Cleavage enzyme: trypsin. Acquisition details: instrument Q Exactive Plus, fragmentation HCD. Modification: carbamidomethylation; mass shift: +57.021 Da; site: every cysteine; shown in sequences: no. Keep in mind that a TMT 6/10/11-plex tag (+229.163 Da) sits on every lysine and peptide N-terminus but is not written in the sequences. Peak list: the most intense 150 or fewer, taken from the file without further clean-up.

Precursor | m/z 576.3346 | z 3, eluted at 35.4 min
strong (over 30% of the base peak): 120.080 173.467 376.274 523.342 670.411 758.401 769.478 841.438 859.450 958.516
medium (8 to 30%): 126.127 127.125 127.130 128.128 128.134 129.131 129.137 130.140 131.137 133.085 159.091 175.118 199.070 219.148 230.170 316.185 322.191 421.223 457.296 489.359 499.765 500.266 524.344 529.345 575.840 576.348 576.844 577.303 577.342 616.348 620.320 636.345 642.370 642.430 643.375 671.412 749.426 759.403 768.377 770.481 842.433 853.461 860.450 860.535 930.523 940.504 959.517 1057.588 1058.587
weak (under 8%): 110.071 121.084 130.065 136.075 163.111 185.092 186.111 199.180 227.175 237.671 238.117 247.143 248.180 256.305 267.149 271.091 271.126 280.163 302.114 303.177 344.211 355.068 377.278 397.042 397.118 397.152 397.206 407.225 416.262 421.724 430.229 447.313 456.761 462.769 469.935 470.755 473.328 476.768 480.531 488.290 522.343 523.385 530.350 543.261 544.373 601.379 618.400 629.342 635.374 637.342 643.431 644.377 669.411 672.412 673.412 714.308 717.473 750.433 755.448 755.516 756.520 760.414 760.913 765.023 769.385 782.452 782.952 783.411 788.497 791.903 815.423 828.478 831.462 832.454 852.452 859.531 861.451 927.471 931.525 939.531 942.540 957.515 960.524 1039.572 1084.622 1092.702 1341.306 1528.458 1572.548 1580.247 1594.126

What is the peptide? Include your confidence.
NLWDTVVFFK [99%]

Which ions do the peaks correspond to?
m/z 376.274: y1
m/z 523.342: y2
m/z 670.411: y3
m/z 769.478: y4
m/z 1084.622: y7
m/z 344.211: b1
m/z 457.296: b2
m/z 643.375: b3
m/z 758.401: b4
m/z 859.450: b5
m/z 958.516: b6
m/z 1057.588: b7
m/z 841.438: b5-H2O
m/z 940.504: b6-H2O
m/z 1039.572: b7-H2O
m/z 930.523: a6
m/z 219.148: int(VF-CO)
m/z 247.143: int(VF)
m/z 302.114: int(WD)
m/z 120.080: immonium F
m/z 159.091: immonium W
m/z 230.170: cleaved tag
m/z 126.127: tag reporter
m/z 127.125: tag reporter
m/z 127.130: tag reporter
m/z 128.128: tag reporter
m/z 128.134: tag reporter
m/z 129.131: tag reporter
m/z 129.137: tag reporter
m/z 130.140: tag reporter
m/z 131.137: tag reporter
m/z 121.084: immonium F+i
m/z 377.278: y1+i
m/z 524.344: y2+i
m/z 644.377: b3+i
m/z 671.412: y3+i
m/z 672.412: y3+2i
m/z 673.412: y3+3i
m/z 759.403: b4+i
m/z 770.481: y4+i
m/z 860.450: b5+i
m/z 861.451: b5+2i
m/z 931.525: a6+i
m/z 959.517: b6+i
m/z 960.524: b6+2i
m/z 1058.587: b7+i

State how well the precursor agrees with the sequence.
Referenced to the computed m/z of 576.3359, the error is -2.3 ppm.

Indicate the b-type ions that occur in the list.
b1, b2, b3, b4, b5, b6 and b7.

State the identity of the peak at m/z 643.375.
The ion b3 accounts for m/z 643.375: the first 3 residues (NLW), charge 1+.